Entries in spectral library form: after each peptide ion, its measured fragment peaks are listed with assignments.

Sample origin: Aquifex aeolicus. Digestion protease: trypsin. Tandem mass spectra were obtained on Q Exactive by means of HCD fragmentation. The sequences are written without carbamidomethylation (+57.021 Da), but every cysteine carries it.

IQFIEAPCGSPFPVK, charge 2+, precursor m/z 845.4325
175.119	8	?
225.124	16	b2-NH3
230.129	8	?
233.165	13	int FI-CO
242.150	79	b2
243.134	8	int IE
258.124	24	?
261.160	10	int FI
343.234	16	y3
389.218	52	b3
421.186	17	?
444.281	37	?
464.248	25	?
517.306	12	?
573.269	13	?
587.356	22	y5
589.300	9	?
591.277	15	?
646.269	9	int PCGSPF
678.860	10	?
704.366	7	?
716.907	10	?
731.405	8	y7
830.437	8	?
836.424	28	?
839.427	23	?
927.490	35	?
986.496	42	?
988.492	100	y9
1027.616	11	?
1059.530	35	y10
1099.582	32	?
1156.659	14	?
1170.570	9	y11-H2O
1188.573	53	y11
1228.623	34	?
1269.745	9	?
1301.657	26	y12
1302.644	14	?
1448.724	48	y13
Assignment confidence: 0.90